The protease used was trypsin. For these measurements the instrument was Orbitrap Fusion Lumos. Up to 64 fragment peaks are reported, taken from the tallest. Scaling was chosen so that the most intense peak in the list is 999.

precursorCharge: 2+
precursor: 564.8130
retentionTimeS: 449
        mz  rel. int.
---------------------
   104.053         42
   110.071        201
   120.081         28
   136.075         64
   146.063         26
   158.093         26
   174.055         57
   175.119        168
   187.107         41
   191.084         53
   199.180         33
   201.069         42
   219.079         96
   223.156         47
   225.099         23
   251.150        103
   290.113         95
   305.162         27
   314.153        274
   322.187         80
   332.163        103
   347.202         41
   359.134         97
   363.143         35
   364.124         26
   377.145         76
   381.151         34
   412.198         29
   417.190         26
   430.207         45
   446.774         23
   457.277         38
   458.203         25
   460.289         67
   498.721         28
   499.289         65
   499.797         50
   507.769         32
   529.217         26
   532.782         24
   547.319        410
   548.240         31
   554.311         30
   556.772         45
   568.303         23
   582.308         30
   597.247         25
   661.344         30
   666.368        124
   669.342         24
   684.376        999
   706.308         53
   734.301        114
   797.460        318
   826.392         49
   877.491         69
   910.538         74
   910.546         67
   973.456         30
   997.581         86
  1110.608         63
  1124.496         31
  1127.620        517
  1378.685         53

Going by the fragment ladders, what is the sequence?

The precursor at m/z 564.8130, charge 2+, has a neutral mass of 1127.611 Da.

For the y series, read from the C-terminus and start from water plus a proton (19.018):
y1 175.119: +156.101 = R
y3 347.202: +172.083 = possibly A + T (order not shown)
y4 460.289: +113.087 = L/I
y5 547.319: +87.030 = S
y6 684.376: +137.057 = H
y7 797.460: +113.084 = L/I
y8 910.546: +113.086 = L/I
y9 997.581: +87.035 = S
The gap from the last y ion to the whole peptide (MH+) is 131.04, which corresponds to M

From a start of one proton (1.007), the b ions read from the N-terminal end:
b2 219.079: +218.072 = possibly A + M(+15.99), or M + S (order not shown)
b3 332.163: +113.084 = L/I
b5 582.308: +250.145 = possibly H + L/I (order not shown)
b6 669.342: +87.034 = S

Together the steps give MSLLHSL<172.083>R, with each open stretch written as its mass. I and L are not distinguished.

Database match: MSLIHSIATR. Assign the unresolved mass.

172.083: AT, 172.085 by calculation
Whole peptide: calculated 1127.612 Da, measured 1127.611.

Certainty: firm
Peak identities: 104.053 (imm M), 110.071 (imm H), 158.093 (y1-NH3), 175.119 (y1), 191.084 (a2), 201.069 (b2-H2O), 219.079 (b2), 223.156 (internal IH-CO), 225.099 (internal HS), 251.150 (internal IH), 314.153 (b3-H2O), 332.163 (b3), 347.202 (y3), 446.774 (y8-H2O++), 460.289 (y4), 499.289 (y9++), 547.319 (y5), 554.311 (a5), 582.308 (b5), 666.368 (y6-H2O), 669.342 (b6), 684.376 (y6), 797.460 (y7), 910.546 (y8), 997.581 (y9)